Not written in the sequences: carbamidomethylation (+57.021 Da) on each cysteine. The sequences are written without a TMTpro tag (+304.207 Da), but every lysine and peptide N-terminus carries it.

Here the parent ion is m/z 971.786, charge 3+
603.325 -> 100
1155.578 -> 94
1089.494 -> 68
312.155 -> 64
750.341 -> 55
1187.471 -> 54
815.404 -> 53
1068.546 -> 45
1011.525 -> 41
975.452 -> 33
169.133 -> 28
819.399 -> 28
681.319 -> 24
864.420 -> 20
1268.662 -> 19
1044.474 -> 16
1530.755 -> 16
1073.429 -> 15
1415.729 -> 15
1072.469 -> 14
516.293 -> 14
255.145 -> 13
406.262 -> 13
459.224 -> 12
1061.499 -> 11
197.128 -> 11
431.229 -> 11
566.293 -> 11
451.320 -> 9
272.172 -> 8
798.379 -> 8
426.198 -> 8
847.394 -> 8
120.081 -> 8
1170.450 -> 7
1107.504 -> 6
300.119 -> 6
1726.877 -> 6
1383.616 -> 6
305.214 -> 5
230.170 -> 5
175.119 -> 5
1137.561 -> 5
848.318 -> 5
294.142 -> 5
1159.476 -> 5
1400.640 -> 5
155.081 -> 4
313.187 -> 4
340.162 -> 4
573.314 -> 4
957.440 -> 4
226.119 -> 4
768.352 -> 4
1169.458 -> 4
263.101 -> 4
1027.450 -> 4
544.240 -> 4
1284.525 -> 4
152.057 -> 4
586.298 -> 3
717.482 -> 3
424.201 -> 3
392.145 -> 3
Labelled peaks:
m/z 175.119: y1 +R
m/z 272.172: y2 +P
m/z 516.293: y4 +PF
m/z 603.325: y5 +S
m/z 815.404: y7 +PD
m/z 1011.525: y9 +PV
m/z 1068.546: y10 +G
m/z 1155.578: y11 +S
m/z 1268.662: y12 +I
m/z 1415.729: y13 +F
m/z 1530.755: y14 +D
m/z 1726.877: y16 +PV
m/z 406.262: b1 +T
m/z 566.293: b2 +C
m/z 681.319: b3 +D
m/z 848.318: b4 +S[+79.9663]
m/z 1073.429: b6 +PQ
m/z 1187.471: b7 +N
m/z 1284.525: b8 +P
m/z 255.145: y2-17
m/z 586.298: y5-17
m/z 798.379: y7-17
m/z 1137.561: y11-18
m/z 750.341: b4-98
m/z 847.394: b5-98
m/z 975.452: b6-98
m/z 1089.494: b7-98
m/z 1169.458: b7-18
m/z 1170.450: b7-17
m/z 1400.640: b10-98
m/z 1159.476: a7
m/z 155.081: GP internal
m/z 169.133: PV-28 internal
m/z 197.128: PV internal
m/z 226.119: PQ internal
m/z 263.101: DF internal
m/z 300.119: PDS internal
m/z 312.155: PVD internal
m/z 340.162: PQN internal
m/z 426.198: NPVD internal
m/z 459.224: PVDF internal
m/z 544.240: PDSPF internal
m/z 120.081: Imm-F
m/z 305.214: cleaved tag
Peptide: TCDS[+79.9663]PQNPVDFISGPVPDSPFPR 0.99
Modified residues: phosphorylation on S4
Calculated monoisotopic mass: 2912.3377 Da
Share of listed intensity explained: 85%
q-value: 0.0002
Residues the ladder does not order: P5-Q6, P15-V16, P17-D18, P20-F21

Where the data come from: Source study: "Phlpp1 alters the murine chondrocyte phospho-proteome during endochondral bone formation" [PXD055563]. The material is from Mus musculus. Sample conditions: material: chondrocytes; extract: phosphopeptide enriched (Fe-NTA); fraction: 06. Digest: trypsin. The data come from Orbitrap Fusion Lumos.